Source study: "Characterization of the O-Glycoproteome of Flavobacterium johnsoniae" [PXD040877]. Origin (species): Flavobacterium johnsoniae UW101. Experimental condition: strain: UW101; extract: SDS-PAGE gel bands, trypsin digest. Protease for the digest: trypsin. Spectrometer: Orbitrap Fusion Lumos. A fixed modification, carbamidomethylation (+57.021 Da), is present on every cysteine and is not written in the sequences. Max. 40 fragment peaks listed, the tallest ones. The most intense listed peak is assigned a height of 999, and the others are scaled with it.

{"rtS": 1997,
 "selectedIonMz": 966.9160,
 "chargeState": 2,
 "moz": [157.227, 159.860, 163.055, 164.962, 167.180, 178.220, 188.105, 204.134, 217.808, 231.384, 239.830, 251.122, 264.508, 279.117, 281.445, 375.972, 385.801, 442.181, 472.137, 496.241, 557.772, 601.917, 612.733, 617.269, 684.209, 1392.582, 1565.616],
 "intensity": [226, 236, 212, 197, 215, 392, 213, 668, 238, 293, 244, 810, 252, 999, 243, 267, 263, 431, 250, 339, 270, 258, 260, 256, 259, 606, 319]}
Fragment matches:
mz,ion
204.134,y2 +GK
496.241,y4 +YE
1392.582,y12
279.117,b2 +MF
442.181,b3 +Y
251.122,a2
Top hit: MFYVNMGHNDIDYEGK (90%)
Chemical formula: C85H121N21O27S2 | Matched intensity: 42% | Bonds covered: 5 of 15 | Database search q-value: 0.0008 | Protein's organism: Flavobacterium johnsoniae | Precursor neutral mass: 1931.817 Da | Stretches of unproven order: M1-F2, N5-D12, Y13-E14, G15-K16